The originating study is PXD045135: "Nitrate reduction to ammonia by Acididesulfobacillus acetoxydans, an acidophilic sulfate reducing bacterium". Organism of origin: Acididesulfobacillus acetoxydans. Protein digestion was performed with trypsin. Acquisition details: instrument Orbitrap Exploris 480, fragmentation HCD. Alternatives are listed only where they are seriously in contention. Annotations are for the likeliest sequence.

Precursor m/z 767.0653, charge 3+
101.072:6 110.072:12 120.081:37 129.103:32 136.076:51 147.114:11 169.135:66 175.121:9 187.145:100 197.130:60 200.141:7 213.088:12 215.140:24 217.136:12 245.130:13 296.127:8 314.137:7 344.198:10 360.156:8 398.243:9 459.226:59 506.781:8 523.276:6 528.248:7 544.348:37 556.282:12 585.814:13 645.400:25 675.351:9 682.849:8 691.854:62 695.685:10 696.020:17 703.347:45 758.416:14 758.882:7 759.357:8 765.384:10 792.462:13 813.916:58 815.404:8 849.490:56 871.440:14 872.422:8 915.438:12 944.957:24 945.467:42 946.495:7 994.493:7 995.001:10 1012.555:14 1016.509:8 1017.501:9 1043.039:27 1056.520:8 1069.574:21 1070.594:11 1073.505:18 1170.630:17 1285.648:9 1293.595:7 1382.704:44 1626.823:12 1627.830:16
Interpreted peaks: 147.114: y1 +K, 544.348: y5, 645.400: y6 +T, 792.462: y7 +F, 849.490: y8 +G, 1012.555: y9 +Y, 506.781: y9++, 1069.574: y10 +G, 1170.630: y11 +T, 585.814: y11++, 1285.648: y12 +D, 1382.704: y13 +P, 691.854: y13++, 765.384: y14++ +F, 1626.823: y15 +P, 813.916: y15++, 871.440: y16++ +D, 944.957: y17++ +F, 994.493: y18++ +V, 1043.039: y19++ +P, 695.685: y19+++, 215.140: b2 +TI, 129.103: y1-H2O, 682.849: y13-H2O++, 197.130: b2-H2O, 187.145: a2, 213.088: int DP, 217.136: int PF-CO, 245.130: int PF, 296.127: int PDT-H2O, 314.137: int PDT, 344.198: int PVF, 360.156: int FDP, 398.243: int PATK, 459.226: int PVFD, 556.282: int PVFDP, 703.347: int PVFDPF, 120.081: imm F, 136.076: imm Y, 696.020: y19+++ 13C, 945.467: y17++ 13C, 995.001: y18++ 13C, 1627.830: y15 13C
Proposed sequence: TIPVFDPFPDTGYGFTPATKK 99%
PTMs: none
Formula: C110H159N23O31
Calculated monoisotopic mass: 2298.1572 Da
Precursor mass error: +7.3 ppm
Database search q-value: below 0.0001
Source protein: Cytochrome-c oxidase (DEACI_0711, A0A8S0WEF1)
Organism: Acididesulfobacillus acetoxydans
Stretches of unproven order: T1-I2, P17-K20